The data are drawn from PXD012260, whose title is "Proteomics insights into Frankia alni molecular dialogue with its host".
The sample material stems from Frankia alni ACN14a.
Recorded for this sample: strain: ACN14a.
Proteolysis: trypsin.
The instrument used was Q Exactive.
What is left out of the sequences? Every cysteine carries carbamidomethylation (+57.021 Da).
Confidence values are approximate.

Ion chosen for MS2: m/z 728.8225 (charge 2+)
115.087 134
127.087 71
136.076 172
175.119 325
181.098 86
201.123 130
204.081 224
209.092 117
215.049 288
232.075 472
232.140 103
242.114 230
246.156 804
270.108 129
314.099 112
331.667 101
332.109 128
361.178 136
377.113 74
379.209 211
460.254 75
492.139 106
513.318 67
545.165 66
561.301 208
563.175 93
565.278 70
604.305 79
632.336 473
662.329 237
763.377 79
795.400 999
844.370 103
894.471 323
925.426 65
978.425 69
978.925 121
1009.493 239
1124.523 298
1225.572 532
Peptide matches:
- ACTDDVYATVDAR (prob. 0.99)
Formula: C59H93N17O24S | Intensity explained: 70% | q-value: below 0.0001 | Protein: Glutamate-1-semialdehyde 2,1-aminomutase (hemL, Q0RS03) | Organism: Frankia alni | Measured neutral mass: 1455.630 Da
What each peak is: [(795.400, "y7"), (246.156, "y2"), (1225.572, "y11"), (632.336, "y6"), (232.075, "b2"), (175.119, "y1"), (894.471, "y8"), (1124.523, "y10"), (1009.493, "y9"), (204.081, "a2"), (561.301, "y5"), (136.076, "imm. Y"), (201.123, "int. TV"), (332.109, "int. TDD"), (314.099, "int. TDD-H2O"), (492.139, "int. CTDD"), (563.175, "b5"), (460.254, "y4"), (377.113, "int. CTD"), (545.165, "b5-H2O")]